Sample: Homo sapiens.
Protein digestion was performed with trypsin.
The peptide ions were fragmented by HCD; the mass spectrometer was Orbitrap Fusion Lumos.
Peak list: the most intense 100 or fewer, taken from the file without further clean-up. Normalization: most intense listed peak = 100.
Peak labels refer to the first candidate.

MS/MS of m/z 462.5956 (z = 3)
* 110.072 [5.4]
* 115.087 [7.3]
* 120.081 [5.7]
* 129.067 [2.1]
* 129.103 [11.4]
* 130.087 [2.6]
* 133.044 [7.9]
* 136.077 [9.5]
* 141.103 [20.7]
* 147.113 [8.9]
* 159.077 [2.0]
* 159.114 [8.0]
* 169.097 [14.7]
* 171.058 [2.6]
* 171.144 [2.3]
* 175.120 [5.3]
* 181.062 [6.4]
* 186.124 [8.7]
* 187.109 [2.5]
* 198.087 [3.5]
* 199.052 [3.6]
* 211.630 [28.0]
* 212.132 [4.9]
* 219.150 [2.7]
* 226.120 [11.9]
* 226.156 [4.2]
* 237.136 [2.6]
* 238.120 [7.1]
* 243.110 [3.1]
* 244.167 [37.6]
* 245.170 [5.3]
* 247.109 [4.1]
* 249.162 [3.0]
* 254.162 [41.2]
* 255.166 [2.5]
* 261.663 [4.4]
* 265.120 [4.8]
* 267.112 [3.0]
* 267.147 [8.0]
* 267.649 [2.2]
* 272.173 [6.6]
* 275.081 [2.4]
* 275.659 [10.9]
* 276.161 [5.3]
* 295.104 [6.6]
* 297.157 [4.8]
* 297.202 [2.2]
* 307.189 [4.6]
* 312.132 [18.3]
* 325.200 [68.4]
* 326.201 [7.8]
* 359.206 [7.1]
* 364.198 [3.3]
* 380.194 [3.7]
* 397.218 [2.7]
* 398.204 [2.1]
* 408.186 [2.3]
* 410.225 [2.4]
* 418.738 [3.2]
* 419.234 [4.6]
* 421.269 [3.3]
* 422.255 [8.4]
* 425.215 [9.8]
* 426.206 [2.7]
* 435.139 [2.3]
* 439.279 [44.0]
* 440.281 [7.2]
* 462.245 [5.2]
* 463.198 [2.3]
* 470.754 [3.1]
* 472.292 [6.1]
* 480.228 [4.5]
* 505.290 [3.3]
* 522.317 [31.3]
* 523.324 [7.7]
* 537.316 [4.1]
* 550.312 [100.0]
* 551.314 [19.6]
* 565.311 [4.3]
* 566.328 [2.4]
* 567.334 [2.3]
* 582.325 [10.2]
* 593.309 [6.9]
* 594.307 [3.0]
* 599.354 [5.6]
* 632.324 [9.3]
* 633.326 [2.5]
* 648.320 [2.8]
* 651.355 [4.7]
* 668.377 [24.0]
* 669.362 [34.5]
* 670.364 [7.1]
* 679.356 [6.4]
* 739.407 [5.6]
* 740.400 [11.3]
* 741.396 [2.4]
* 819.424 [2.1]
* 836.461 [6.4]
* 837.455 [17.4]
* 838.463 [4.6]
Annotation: 147.113 y1 +K, 244.167 y2 +P, 599.354 y6, 668.377 y7 +S(-18.01), 739.407 y8 +A, 836.461 y9 +P, 418.738 y9++, 254.162 b2 +RP, 325.200 b3 +A, 422.255 b4 +P, 211.630 b4++, 550.312 b5 +Q, 275.659 b5++, 129.103 y1-H2O, 130.087 y1-NH3, 226.156 y2-H2O, 582.325 y6-NH3, 651.355 y7-NH3, 410.225 y9-NH3++, 237.136 b2-NH3, 307.189 b3-H2O, 267.147 b5-NH3++, 297.202 a3, 522.317 a5, 129.067 internal-GA, 141.103 internal-PA-CO, 169.097 internal-PA, 198.087 internal-AS(-18.01)G, 226.120 internal-PQ, 238.120 internal-PAS(-18.01), 243.110 internal-GAN, 297.157 internal-APQ, 312.132 internal-S(-18.01)GAN, 212.132 b4++ 13C, 245.170 y2 13C, 255.166 b2 13C, 267.649 b5-NH3++ 13C, 276.161 b5++ 13C, 326.201 b3 13C, 523.324 a5 13C, 551.314 b5 13C
Peptide: RPAPQPAS(-18.01)GANIPK
Match probability: 90%
Other contenders: nothing close
Mass error: +5.4 ppm; Intensity explained: 62%; Bonds covered: 9 of 13; Protein match: Triacylglycerol hydrolase DDHD2 (DDHD2, O94830); Location: 452-465; Protein's organism: Homo sapiens; Neutral mass: 1384.765 Da; Order not shown by the fragments: R1-P2, G9-I12